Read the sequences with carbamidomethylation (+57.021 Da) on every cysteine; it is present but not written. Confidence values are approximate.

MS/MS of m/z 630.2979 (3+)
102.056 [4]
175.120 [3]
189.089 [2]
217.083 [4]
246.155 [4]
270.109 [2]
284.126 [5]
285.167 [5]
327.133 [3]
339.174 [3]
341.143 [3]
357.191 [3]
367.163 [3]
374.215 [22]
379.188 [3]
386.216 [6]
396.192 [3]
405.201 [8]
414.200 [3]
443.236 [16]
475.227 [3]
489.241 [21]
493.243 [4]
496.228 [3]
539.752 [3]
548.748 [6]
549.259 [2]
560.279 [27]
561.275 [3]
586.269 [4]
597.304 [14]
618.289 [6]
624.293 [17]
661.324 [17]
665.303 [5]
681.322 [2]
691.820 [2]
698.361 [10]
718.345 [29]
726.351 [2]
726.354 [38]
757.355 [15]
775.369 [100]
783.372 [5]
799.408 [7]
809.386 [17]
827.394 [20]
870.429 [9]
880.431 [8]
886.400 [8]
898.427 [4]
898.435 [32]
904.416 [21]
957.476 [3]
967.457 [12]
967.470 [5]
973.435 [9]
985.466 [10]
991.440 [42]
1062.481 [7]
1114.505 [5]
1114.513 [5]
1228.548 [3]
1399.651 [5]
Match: RQTGPGETASEGGTADQAR
Probability: 99%
Modifications: none
Monoisotopic mass: 1887.8671 Da
Backbone bonds with an ion: 16 of 18
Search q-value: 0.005
From protein: Cystin 1 (Cys1, A0A0R4J216)
Species: Mus musculus
Precursor neutral mass: 1887.872 Da
Order taken from the database: R1-Q2, P5-G6
Assigned peaks: Imm-E at 102.056 | y1 at 175.120 | int SE at 217.083 | y2 at 246.155 | int PGE at 284.126 | b2 at 285.167 | int GPGE at 341.143 | y3-NH3 at 357.191 | y3 at 374.215 | y8-H2O^2+ at 379.188 | b3 at 386.216 | b8-H2O^2+ at 405.201 | b8^2+ at 414.200 | b4 at 443.236 | y4 at 489.241 | b10^2+ at 493.243 | y10^2+ at 496.228 | b11-H2O^2+ at 548.748 | y5 at 560.279 | b12^2+ at 586.269 | b6 at 597.304 | prec-H2O^3+ at 624.293 | y6 at 661.324 | b14^2+ at 665.303 | b15-H2O^2+ at 691.820 | a7 at 698.361 | y7 at 718.345 | b7 at 726.354 | y8-H2O at 757.355 | y8 at 775.369 | a8 at 799.408 | b8-H2O at 809.386 | b8 at 827.394 | b9-H2O at 880.431 | y9-H2O at 886.400 | b9 at 898.435 | y9 at 904.416 | a10 at 957.476 | b10-H2O at 967.457 | y10-H2O at 973.435 | b10 at 985.466 | y10 at 991.440 | y11 at 1062.481 | b11 at 1114.513 | b13 at 1228.548

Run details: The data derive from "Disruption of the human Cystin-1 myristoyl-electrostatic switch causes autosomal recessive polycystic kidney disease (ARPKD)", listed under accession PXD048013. The sample was sourced from Mus musculus. Conditions of this sample: material: tandem affinity purification eluate from stable cell line lysate. The digest was prepared with trypsin. What were the spectra measured on? TripleTOF 5600.